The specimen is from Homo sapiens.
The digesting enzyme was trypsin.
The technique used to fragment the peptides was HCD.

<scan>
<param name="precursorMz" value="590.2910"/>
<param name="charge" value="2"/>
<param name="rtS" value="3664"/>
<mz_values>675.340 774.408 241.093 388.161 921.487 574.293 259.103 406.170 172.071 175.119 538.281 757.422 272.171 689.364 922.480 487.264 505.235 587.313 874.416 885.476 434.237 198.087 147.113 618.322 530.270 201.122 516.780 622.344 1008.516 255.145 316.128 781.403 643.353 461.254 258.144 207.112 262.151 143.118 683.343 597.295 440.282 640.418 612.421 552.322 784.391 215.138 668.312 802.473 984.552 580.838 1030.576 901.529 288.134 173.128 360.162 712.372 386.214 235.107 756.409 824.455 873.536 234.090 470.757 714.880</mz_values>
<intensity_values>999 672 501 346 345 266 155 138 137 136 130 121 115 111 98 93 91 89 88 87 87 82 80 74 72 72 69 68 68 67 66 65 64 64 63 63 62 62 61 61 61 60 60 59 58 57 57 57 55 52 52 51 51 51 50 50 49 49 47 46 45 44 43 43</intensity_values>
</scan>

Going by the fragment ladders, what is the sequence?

Precursor record: m/z 590.2910 | charge 2+ | neutral mass 1178.567 Da.

The y series is read from the C-terminus and starts from water plus a proton (19.018):
y1 175.119: +156.101 = R
y2 272.171: +97.052 = P
y3 386.214: +114.043 = N
y4 487.264: +101.050 = T
y5 574.293: +87.029 = S
y6 675.340: +101.047 = T
y7 774.408: +99.068 = V
y9 1008.516: +234.108 = maybe A + Y, or F + S, or H + P; order not shown
Going from the last y ion to the whole peptide (MH+): 171.06 = maybe G + N; order not shown

b series read N-terminus first; origin at a proton (1.007):
b2 172.071: +171.064 = maybe G + N; order not shown
b3 259.103: +87.032 = S
b4 406.170: +147.067 = F
b5 505.235: +99.065 = V

Sequence with mass gaps: <gap 171.064>SFVTSTNPR.

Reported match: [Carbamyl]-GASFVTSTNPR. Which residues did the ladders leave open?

171.064 = [Carbamyl]-GA (calculated 171.064)
Calculated mass 1178.568 Da; observed 1178.567 Da.

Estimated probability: 0.99
Ion assignments:
172.071 b2
173.128 internal-VT-CO
175.119 y1
201.122 internal-VT
207.112 internal-SF-CO
235.107 internal-SF
241.093 b3-H2O
255.145 y2-NH3
259.103 b3
272.171 y2
386.214 y3
388.161 b4-H2O
406.170 b4
487.264 y4
505.235 b5
574.293 y5
675.340 y6
774.408 y7
1008.516 y9